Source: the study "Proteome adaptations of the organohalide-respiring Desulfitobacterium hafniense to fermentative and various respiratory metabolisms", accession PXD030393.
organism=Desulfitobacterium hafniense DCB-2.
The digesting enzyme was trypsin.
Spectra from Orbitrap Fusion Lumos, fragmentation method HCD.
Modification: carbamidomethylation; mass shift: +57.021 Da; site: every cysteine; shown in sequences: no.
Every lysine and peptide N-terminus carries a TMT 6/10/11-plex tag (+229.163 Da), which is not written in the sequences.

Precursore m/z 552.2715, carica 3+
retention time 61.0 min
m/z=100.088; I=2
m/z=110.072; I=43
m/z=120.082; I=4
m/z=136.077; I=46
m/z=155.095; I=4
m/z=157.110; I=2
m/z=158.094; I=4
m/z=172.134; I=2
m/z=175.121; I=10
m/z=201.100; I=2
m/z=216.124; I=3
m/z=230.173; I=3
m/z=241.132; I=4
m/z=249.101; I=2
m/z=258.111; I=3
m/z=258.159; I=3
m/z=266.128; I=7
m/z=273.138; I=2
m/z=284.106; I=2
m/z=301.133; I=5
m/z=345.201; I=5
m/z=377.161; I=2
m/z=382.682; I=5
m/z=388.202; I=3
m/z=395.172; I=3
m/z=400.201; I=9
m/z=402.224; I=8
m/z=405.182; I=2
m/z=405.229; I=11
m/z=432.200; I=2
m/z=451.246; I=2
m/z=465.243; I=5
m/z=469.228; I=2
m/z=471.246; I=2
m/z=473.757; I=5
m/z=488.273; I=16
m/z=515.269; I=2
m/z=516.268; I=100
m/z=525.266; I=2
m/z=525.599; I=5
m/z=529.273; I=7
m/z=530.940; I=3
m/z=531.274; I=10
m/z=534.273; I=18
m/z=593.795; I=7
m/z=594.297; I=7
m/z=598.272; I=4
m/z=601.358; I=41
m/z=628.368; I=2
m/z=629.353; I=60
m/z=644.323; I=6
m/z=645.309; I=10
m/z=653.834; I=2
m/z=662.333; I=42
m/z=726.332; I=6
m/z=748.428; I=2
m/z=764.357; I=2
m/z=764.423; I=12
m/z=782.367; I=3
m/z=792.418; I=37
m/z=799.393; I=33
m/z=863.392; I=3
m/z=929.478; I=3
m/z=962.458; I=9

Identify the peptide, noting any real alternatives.
#1 DGNIYHQEFM(ox)R 99%

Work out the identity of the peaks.
imm(H) 110.072, imm(F) 120.082, imm(Y) 136.077, y1-H2O 157.110, y1-NH3 158.094, y1 175.121, whole tag 230.173, int. QE 258.111, y2-CH4SO 258.159, int. HQ 266.128, int. YH-CO 273.138, int. YH 301.133, b1 345.201, int. HQE-H2O 377.161, int. HQE 395.172, y6-CH4SO(2+) 400.201, b2 402.224, int. QEF 405.182, y3-CH4SO 405.229, y6(2+) 432.200, b6(2+) 465.243, y3 469.228, a3 488.273, b3 516.268, b7(2+) 529.273, prec-CH4SO(3+) 530.940, y4-CH4SO 534.273, b8(2+) 593.795, b8(2+) M+1 594.297, y4 598.272, a4 601.358, b4 629.353, y5-CH4SO 662.333, y5 726.332, a5 764.423, b5 792.418, y6-CH4SO 799.393, y6 863.392, b6 929.478, y7-CH4SO 962.458

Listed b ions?
b1, b2, b3, b4, b5, b6, b7 and b8.

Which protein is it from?
DNA gyrase subunit B (gyrB, B8FXX0), residues 147 to 157.